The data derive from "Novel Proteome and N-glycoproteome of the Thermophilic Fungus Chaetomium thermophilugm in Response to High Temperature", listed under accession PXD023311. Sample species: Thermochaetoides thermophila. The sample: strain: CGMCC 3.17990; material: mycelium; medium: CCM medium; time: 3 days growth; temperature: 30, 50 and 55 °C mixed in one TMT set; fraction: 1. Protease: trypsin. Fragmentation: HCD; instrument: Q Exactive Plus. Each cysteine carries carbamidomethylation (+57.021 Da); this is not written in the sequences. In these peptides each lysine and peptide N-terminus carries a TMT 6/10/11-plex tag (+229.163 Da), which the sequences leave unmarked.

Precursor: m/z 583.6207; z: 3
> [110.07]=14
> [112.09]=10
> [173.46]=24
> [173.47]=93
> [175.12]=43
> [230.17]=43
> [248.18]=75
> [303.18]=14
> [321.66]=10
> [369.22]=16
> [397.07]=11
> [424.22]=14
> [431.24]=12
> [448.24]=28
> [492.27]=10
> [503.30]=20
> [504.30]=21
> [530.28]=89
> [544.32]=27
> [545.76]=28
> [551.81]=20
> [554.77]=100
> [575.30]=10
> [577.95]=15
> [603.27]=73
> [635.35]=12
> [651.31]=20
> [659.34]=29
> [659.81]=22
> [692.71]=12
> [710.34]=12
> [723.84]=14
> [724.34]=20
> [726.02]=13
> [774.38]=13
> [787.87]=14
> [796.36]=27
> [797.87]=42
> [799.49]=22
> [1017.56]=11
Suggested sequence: W(diox)RNEQDDLQQR
Match confidence: fairly high
PTMs: dioxidation on W1
Formula: C69[13C]4H114N23[15N]O26
Explained intensity: 41%
Bond coverage: 8 of 10
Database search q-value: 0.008
Precursor neutral mass: 1747.840 Da
Order not shown by the fragments: R2-E4
Explained peaks:
603.27 b7++
230.17 tag ion
175.12 y1
659.34 y5
448.24 b1
545.76 b6++
544.32 y4
659.81 b8++
651.31 y10++
724.34 b9++ isotope
577.95 p-NH3+++
303.18 y2
787.87 b10++
723.84 b9++
424.22 b4++
774.38 y6
431.24 y3
112.09 immonium R-NH3
321.66 y5-NH3++